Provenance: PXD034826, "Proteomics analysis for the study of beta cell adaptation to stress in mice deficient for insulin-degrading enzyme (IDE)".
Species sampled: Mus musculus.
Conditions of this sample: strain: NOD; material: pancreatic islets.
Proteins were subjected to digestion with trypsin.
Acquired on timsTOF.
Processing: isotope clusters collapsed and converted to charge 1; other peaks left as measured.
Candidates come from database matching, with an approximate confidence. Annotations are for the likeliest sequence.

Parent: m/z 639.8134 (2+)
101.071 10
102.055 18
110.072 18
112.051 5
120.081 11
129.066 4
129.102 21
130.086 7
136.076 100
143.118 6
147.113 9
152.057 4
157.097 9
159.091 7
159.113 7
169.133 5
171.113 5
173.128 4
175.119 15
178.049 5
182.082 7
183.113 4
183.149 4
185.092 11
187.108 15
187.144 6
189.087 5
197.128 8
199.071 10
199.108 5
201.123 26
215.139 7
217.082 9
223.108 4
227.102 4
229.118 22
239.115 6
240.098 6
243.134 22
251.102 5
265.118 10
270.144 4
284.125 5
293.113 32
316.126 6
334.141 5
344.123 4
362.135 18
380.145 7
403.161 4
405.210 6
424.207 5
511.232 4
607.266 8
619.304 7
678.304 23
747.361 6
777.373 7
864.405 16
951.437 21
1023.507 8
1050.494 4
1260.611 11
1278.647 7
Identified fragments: 175.119 is y1, 405.210 is y3, 607.266 is y5, 678.304 is y6, 777.373 is y7, 864.405 is y8, 951.437 is y9, 229.118 is b2, 201.123 is a2, 102.055 is imm. E
Candidates:
- LDVSSVASDTER [99%]
Modified residues: none; Precursor error: +1.8 ppm; Intensity explained: 24%; Neutral mass: 1277.612 Da; Order taken from the database: L1-D2, S8-D9, T10-E11